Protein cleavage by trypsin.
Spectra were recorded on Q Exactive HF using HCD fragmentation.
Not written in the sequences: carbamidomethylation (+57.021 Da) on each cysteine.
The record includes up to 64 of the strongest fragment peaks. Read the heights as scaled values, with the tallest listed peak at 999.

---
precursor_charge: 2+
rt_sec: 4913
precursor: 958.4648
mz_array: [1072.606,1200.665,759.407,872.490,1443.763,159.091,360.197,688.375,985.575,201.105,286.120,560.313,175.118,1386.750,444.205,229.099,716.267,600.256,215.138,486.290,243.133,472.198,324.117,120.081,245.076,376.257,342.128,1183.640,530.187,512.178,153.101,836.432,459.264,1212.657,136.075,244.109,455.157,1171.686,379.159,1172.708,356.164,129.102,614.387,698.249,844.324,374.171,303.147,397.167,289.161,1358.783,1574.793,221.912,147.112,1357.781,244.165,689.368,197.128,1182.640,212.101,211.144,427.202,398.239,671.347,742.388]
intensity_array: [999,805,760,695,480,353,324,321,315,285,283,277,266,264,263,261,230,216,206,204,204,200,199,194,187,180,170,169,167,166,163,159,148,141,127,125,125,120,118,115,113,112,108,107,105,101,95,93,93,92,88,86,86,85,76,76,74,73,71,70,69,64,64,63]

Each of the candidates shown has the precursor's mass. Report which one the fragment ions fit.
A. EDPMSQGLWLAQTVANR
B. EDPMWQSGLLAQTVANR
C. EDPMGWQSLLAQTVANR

The answer is EDPMGWQSLLAQTVANR, option C.

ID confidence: 0.99
Annotated peaks:
| m/z | ion |
|---|---|
| 1072.606 | y10 |
| 1200.665 | y11 |
| 759.407 | y7 |
| 872.490 | y8 |
| 1443.763 | y13 |
| 159.091 | imm(W) |
| 360.197 | y3 |
| 688.375 | y6 |
| 985.575 | y9 |
| 201.105 | int(PM-CO) |
| 286.120 | int(PMG) |
| 560.313 | y5 |
| 175.118 | y1 |
| 1386.750 | y12 |
| 229.099 | int(PM) |
| 716.267 | b6 |
| 600.256 | int(PMGWQ) |
| 472.198 | int(PMGW) |
| 324.117 | b3-H2O |
| 245.076 | b2 |
| 342.128 | b3 |
| 1183.640 | y11-NH3 |
| 530.187 | b5 |
| 512.178 | b5-H2O |
| 836.432 | y15^2 |
| 459.264 | y4 |
| 455.157 | b4-H2O |
| 844.324 | b7 |
| 289.161 | y2 |
| 1574.793 | y14 |
| 671.347 | y6-NH3 |
| 742.388 | y7-NH3 |